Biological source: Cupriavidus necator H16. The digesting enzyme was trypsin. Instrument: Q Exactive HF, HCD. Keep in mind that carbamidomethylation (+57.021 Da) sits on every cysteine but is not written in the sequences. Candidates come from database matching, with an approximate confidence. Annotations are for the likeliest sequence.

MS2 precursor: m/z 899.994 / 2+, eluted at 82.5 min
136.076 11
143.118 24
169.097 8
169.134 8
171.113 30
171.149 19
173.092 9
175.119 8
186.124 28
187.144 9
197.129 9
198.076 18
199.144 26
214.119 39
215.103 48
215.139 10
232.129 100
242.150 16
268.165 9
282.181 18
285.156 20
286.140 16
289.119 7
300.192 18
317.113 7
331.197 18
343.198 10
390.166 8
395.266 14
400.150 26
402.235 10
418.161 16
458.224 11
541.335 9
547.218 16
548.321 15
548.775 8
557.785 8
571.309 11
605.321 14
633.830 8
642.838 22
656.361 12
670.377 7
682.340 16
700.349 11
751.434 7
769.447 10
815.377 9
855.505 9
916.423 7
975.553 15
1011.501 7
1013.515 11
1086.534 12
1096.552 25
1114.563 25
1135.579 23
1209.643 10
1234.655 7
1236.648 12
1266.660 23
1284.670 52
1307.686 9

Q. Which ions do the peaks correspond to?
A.
y2 +NV: 232.129
y3 +V: 331.197
y4 +A: 402.235
b2 +VV: 199.144
b3 +T: 300.192
b5 +LQ: 541.335
b6 +D: 656.361
b7 +L: 769.447
b9 +ED: 1013.515
b10 +T: 1114.563
b12 +LG: 1284.670
y2-H2O: 214.119
y2-NH3: 215.103
b3-H2O: 282.181
b4-H2O: 395.266
b7-H2O: 751.434
b10-H2O: 1096.552
b11-H2O: 1209.643
b12-H2O: 1266.660
a2: 171.149
internal LG-CO: 143.118
internal LG: 171.113
internal TL-CO: 187.144
internal TL-H2O: 197.129
internal TL: 215.139
internal LQ: 242.150
internal AVN: 285.156
internal TLQ: 343.198
internal TLQD: 458.224

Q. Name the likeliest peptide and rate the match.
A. VVTLQDLEDTLGIAVNV
Certainty: 99%

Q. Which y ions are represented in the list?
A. y2, y3 and y4.

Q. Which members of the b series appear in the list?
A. b2, b3, b5, b6, b7, b9, b10 and b12.

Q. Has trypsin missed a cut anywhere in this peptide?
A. No.